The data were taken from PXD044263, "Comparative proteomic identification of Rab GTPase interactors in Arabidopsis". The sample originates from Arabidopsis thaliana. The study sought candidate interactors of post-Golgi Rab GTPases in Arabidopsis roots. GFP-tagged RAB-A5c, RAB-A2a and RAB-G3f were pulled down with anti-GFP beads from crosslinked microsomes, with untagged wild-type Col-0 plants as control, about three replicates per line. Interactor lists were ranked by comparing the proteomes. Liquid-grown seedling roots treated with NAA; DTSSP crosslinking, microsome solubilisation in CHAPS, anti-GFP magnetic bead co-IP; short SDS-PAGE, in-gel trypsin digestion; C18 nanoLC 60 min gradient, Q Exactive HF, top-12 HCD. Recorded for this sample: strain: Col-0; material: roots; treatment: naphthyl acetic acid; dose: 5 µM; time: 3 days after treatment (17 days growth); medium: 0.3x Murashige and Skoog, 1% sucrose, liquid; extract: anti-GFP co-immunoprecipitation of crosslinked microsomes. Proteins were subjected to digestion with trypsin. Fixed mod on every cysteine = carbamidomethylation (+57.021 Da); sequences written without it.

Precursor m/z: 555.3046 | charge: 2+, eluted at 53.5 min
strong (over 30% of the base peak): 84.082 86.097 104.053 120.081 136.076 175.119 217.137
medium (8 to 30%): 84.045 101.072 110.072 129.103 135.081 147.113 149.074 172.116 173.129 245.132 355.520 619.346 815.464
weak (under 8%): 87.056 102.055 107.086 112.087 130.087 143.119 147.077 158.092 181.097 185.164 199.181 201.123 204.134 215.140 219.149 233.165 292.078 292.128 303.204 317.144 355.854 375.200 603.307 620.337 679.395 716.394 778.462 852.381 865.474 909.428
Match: MIFVGSTAVGK (very high, 99%)
Modifications: none
Monoisotopic mass: 1108.5951 Da
Precursor error: -0.4 ppm
Intensity explained: 59%
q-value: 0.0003
Neutral mass: 1108.595 Da
Order taken from the database: M1-I2, F3-V4, G5-A8
Annotation: 147.113 [y_1], 204.134 [y_2], 303.204 [y_3], 619.346 [y_7], 865.474 [y_9], 245.132 [b_2], 129.103 [y_1-H2O], 130.087 [y_1-NH3], 217.137 [a_2], 317.144 [internal GSTA], 84.082 [immonium K-NH3], 86.097 [immonium L/I], 104.053 [immonium M], 120.081 [immonium F]
Probable second peptide in the scan: MCVLLDAER [z=2] - 175.119 [y_1], 292.078 [b_2], 375.200 [y_3], 603.307 [y_5], 716.394 [y_6], 815.464 [y_7]